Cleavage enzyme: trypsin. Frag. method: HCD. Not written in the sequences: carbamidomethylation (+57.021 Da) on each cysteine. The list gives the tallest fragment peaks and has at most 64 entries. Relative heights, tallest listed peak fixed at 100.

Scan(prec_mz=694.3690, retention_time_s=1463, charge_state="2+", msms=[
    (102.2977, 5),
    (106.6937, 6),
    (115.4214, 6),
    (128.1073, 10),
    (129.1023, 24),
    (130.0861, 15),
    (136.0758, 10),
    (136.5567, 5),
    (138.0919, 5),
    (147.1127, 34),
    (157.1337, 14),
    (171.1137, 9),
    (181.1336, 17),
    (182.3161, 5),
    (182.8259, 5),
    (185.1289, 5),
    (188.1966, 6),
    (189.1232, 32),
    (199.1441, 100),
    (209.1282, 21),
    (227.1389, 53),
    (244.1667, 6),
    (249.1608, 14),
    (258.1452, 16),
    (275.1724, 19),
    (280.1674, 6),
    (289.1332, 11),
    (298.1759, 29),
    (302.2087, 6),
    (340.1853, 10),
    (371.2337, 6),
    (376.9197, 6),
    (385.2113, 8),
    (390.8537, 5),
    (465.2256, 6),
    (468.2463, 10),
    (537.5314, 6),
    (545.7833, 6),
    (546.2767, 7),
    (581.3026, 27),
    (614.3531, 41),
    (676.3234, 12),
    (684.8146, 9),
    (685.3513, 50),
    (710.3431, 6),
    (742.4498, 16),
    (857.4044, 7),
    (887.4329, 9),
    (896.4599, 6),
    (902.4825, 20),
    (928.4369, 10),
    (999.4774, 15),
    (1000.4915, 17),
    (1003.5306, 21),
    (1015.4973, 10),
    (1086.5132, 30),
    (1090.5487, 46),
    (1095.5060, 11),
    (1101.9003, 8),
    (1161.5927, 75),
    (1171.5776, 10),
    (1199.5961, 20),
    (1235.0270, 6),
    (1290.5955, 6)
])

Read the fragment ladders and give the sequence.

For the precursor at m/z 694.3690 in charge state 2+, the neutral mass is 1386.723 Da.

From a start of water plus a proton (19.018), the y ions read from the C-terminal end:
y1 147.1127: +128.0949 = K
y2 275.1724: +128.0597 = Q
y 614.3531: +339.1807 = residues not identified by this step
y 742.4498: +128.0967 = K
y 902.4825: +160.0327 = C(+57.02)
y 1003.5306: +101.0481 = T
y 1090.5487: +87.0181 = S
y 1161.5927: +71.0440 = A
Taking the last y ion from MH+ leaves 226.14 = residues not identified by this step

Reading from the N-terminal end, the b series starts at a proton (1.007):
b 227.1389: +226.1316 = residues not identified by this step
b 298.1759: +71.0370 = A
b 385.2113: +87.0354 = S
b 1000.4915: +615.2802 = residues not identified by this step
Remainder from the last b ion to MH+ minus water: 369.23 = residues not identified by this step

Given the precursor mass, the b ion at 1000.4915 and the y ion at 614.3531 break bonds that are 226.11 apart: a gap that fits E + P (order open)
Given the precursor mass, the b ion at 1000.4915 and the y ion at 275.1724 break bonds that are 113.07 apart: L/I

That gives <226.1316>ASTCK<226.11>LQK; these steps do not settle the rest. Leu and Ile weigh the same, so both are written L.

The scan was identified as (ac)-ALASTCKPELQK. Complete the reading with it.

- (ac)-AL: calculated 226.132, observed 226.1316
- PE: calculated 226.095, observed 226.11
Whole peptide: calculated 1386.718 Da, measured 1386.723.

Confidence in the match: 99%
Peak assignments: 199.14 (a2) | 1161.59 (y10) | 227.14 (b2) | 685.35 (precursor-H2O^2+) | 1090.55 (y9) | 614.35 (y5) | 147.11 (y1) | 298.18 (b3) | 581.30 (y10^2+) | 129.10 (y1-H2O) | 1003.53 (y8) | 209.13 (b2-H2O) | 902.48 (y7) | 275.17 (y2) | 1000.49 (b9) | 258.15 (y2-NH3) | 742.45 (y6) | 130.09 (y1-NH3) | 157.13 (int. LA-CO) | 289.13 (int. CK) | 468.25 (b5-H2O) | 340.19 (int. PEL) | 385.21 (b4) | 371.23 (y3-NH3) | 545.78 (y9^2+) | 280.17 (b3-H2O) | 185.13 (int. LA)